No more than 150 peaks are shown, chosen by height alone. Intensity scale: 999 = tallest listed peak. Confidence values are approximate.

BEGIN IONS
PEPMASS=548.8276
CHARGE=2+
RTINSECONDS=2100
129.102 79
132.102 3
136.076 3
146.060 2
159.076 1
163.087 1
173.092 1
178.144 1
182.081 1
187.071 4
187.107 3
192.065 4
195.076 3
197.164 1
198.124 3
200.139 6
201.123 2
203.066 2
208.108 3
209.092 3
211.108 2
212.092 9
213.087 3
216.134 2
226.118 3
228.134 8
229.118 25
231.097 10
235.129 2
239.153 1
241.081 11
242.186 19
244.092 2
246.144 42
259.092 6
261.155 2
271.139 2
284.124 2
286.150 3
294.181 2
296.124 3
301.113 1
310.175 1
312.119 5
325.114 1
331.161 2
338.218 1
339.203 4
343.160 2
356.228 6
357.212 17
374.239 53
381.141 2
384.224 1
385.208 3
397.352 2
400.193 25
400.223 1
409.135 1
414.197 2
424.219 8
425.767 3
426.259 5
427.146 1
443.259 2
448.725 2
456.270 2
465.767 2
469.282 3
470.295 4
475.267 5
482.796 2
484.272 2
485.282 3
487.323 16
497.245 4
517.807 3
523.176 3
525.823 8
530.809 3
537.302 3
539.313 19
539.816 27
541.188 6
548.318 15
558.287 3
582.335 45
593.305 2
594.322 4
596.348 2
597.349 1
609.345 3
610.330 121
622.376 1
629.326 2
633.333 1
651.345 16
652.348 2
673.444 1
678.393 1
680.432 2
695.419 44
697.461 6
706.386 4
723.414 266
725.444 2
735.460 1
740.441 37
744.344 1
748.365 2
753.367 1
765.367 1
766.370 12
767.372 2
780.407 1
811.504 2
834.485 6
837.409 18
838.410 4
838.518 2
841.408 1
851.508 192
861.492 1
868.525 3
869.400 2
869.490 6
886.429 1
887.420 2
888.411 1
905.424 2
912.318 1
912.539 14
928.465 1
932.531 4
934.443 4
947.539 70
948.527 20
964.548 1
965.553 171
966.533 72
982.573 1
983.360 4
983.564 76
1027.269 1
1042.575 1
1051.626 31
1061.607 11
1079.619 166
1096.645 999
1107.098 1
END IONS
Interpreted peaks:
ion	m/z
p	1096.645
b_6	723.414
b_7	851.508
b_8	965.553
b_5	610.330
b_8-H2O	947.539
y_3	374.239
a_5	582.335
a_6	695.419
y_2	246.144
p-H2O++	539.816
b_3	400.193
y_2-NH3	229.118
b_8-NH3	948.527
y_3-NH3	357.212
y_4	487.323
y_2-H2O	228.134
y_3-H2O	356.228
b_7-NH3	834.485
y_6	697.461
b_7++	426.259
b_6-NH3	706.386
b_4	497.245
y_4-NH3	470.295
b_2	286.150
y_1	132.102
y_6-NH3	680.432
b_5-NH3	593.305
y_7	811.504
Proposed peptides: {"RENPIIKNL": "near certain"}
Mods: none
Calculated mass: 1095.6400 Da
Matched intensity: 72%
Cleavages seen: 7 of 8
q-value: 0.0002
Protein match: Ceroid-lipofuscinosis neuronal protein 6 (CLN6, Q9NWW5)
Residues: 149-157
Protein's organism: Homo sapiens

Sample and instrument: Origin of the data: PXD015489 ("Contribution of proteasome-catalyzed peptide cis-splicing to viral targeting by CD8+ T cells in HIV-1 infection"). Species sampled: Homo sapiens. The sample: strain: C8166; material: T cell line cells; treatment: HIV-1 IIIB infection; extract: HLA class I-bound peptides (W6/32 immunoprecipitation). The workflow contained no protease digestion step. MS/MS acquired on Orbitrap Fusion Lumos.